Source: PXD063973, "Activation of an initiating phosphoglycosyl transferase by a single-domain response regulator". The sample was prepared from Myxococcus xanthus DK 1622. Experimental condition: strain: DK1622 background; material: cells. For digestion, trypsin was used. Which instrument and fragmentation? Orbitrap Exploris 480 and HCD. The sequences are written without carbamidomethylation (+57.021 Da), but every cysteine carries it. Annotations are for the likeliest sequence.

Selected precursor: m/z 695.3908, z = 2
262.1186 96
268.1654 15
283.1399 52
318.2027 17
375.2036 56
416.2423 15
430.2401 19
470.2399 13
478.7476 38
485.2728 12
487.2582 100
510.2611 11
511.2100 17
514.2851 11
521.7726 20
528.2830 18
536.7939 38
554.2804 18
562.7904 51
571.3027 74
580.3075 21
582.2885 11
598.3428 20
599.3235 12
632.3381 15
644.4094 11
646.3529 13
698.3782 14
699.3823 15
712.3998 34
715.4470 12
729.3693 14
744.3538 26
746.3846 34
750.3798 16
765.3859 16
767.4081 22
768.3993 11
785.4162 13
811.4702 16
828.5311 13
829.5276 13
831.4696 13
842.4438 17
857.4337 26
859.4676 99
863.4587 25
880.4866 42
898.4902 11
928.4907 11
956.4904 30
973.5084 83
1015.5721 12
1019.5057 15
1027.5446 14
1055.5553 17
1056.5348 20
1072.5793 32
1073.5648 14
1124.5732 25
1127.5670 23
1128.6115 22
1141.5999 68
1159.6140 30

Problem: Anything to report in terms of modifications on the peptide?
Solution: No modifications to list.

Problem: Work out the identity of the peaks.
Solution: y3 +SVL (318.20); y9 (1015.57); b2 +NF (262.12); b3 +L (375.20); b5 +KE (632.34); b6 +N (746.38); b7 +I (859.47); b7 2+ (430.24); b8 +N (973.51); b8 2+ (487.26); b9 +V (1072.58); b9 2+ (536.79); b10 +S (1159.61); b10 2+ (580.31); y5-NH3 (514.29); b7-NH3 (842.44); b8-NH3 (956.49); b8-NH3 2+ (478.75); b9-NH3 (1055.56); b9-NH3 2+ (528.28); b10-H2O (1141.60); b10-H2O 2+ (571.30); a7 (831.47); internal LKEN (485.27)

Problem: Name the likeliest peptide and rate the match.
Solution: NFLKENINVSVL
Conf.: confident, 99%

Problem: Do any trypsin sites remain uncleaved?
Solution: 1, after K4.